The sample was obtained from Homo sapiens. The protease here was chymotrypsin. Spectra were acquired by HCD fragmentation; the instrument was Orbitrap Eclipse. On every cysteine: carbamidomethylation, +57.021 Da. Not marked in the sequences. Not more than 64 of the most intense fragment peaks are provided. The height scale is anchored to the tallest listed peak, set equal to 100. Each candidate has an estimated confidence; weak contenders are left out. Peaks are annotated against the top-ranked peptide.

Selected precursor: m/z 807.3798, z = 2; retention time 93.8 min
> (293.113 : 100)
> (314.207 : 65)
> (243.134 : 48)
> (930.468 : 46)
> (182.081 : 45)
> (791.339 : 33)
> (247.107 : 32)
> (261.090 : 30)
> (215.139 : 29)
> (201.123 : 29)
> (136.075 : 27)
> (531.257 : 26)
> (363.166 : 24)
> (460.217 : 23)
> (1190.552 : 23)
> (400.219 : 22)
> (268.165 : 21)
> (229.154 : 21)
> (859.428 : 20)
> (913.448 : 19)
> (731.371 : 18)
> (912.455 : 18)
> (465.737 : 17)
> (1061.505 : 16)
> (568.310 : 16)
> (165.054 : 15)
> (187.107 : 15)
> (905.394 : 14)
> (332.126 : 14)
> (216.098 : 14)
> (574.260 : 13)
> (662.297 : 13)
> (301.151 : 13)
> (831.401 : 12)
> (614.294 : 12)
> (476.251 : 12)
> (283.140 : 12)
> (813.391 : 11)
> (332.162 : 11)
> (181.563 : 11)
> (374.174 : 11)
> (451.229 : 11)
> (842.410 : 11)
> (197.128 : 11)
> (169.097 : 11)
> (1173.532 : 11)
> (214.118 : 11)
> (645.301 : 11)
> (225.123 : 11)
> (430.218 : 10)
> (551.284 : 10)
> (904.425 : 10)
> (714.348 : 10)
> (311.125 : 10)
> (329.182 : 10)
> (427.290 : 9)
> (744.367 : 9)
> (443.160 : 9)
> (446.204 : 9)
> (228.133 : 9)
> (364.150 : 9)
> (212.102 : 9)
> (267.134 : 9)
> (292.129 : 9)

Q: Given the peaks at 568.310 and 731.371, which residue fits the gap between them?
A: The residue matching the gap of 163.061 is tyrosine (Y), residue mass 163.063.

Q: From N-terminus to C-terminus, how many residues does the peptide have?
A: Its length is 14 residues.

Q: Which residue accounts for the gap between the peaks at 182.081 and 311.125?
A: A gap of 129.044 fits glutamate (E), residue mass 129.043.

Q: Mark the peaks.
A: [(136.075, "imm. Y"), (169.097, "b2-H2O"), (182.081, "y1"), (187.107, "b2"), (268.165, "b3-H2O"), (283.140, "NPA internal"), (293.113, "y2-H2O"), (301.151, "SVN internal"), (311.125, "y2"), (332.126, "AME internal"), (332.162, "PAY internal"), (363.166, "AYQ internal"), (374.174, "MEL internal"), (400.219, "b4"), (446.204, "NPAY internal"), (460.217, "PAYQ internal"), (531.257, "PAYQA internal"), (551.284, "b6-NH3"), (568.310, "b6"), (662.297, "PAYQAM internal"), (714.348, "b7-NH3"), (731.371, "b7"), (842.410, "b8-NH3"), (859.428, "b8"), (912.455, "b9-H2O"), (913.448, "b9-NH3"), (930.468, "b9"), (1061.505, "b10"), (1173.532, "b11-NH3"), (1190.552, "b11")]

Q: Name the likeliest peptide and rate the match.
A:
#1 VSVNPAYQAMELEY (0.99)

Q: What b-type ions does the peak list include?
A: b2, b4, b6, b7, b8, b9, b10 and b11.